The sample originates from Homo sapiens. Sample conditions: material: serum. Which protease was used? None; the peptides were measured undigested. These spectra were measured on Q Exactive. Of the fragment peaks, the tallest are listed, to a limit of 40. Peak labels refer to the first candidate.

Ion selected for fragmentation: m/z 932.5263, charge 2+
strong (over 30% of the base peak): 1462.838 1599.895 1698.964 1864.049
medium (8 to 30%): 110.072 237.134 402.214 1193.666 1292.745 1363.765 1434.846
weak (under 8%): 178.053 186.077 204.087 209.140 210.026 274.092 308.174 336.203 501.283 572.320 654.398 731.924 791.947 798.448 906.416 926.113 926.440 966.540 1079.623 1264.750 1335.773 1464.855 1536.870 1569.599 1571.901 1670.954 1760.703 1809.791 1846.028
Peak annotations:
y3 +HVF: 402.21
y4 +V: 501.28
y5 +A: 572.32
y15: 1536.87
b6: 654.40
b8 +GS: 798.45
b10 +PA: 966.54
b11 +I: 1079.62
b12 +N: 1193.67
b13 +V: 1292.75
b14 +A: 1363.77
b15 +V: 1462.84
b15^2+: 731.92
b16 +H: 1599.90
b17 +V: 1698.96
b16-17^2+: 791.95
a14: 1335.77
a15: 1434.85
a16: 1571.90
precursor: 1864.05
int VH-28: 209.14
int VH: 237.13
int AVH: 308.17
int VHV: 336.20
imm H: 110.07
Interpretation: VLDAVRGSPAINVAVHVF, confident
Mods: none; Formula: C85H138N24O23; Precursor error: +0.7 ppm; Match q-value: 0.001; From protein: Transthyretin (TTR, P02766); Protein positions: 36-53; Neutral mass: 1863.038 Da